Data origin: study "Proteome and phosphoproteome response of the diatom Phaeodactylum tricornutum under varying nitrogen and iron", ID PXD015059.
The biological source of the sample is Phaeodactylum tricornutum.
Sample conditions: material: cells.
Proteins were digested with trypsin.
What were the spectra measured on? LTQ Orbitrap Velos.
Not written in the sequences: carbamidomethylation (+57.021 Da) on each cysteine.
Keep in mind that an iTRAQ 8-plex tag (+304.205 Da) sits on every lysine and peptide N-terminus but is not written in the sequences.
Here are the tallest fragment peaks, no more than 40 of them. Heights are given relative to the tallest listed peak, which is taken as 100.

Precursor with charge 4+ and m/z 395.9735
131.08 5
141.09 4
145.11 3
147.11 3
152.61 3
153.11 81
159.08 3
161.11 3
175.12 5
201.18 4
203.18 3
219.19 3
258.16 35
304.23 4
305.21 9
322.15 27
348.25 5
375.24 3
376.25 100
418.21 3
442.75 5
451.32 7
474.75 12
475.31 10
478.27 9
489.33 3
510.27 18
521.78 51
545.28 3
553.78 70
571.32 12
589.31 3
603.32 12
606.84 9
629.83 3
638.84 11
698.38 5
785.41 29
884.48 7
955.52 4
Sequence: AVSALRLEDM[Oxidation]R [very strong]
Formula: C59[13C]7H117N20[15N]O21S
Monoisotopic mass: 1579.8659 Da
Precursor mass error: -0.6 ppm
Share of listed intensity explained: 66%
Backbone bonds with an ion: 7 of 10
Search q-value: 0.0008
Source protein: Ribulose bisphosphate carboxylase large chain (rbcL, Q9TK52)
Protein's organism: Phaeodactylum tricornutum
Stretches of unproven order: R6-D9
Annotated peaks:
| m/z | ion |
|---|---|
| 175.12 | y1 |
| 322.15 | y2 |
| 418.21 | y6^2 |
| 474.75 | y7^2 |
| 510.27 | y8^2 |
| 553.78 | y9^2 |
| 603.32 | y10^2 |
| 376.25 | b1 |
| 475.31 | b2 |
| 258.16 | y2-CH4SO |
| 442.75 | y7-CH4SO^2 |
| 478.27 | y8-CH4SO^2 |
| 521.78 | y9-CH4SO^2 |
| 545.28 | y9-NH3^2 |
| 571.32 | y10-CH4SO^2 |
| 348.25 | a1 |
| 131.08 | internal SA-CO |
| 159.08 | internal SA |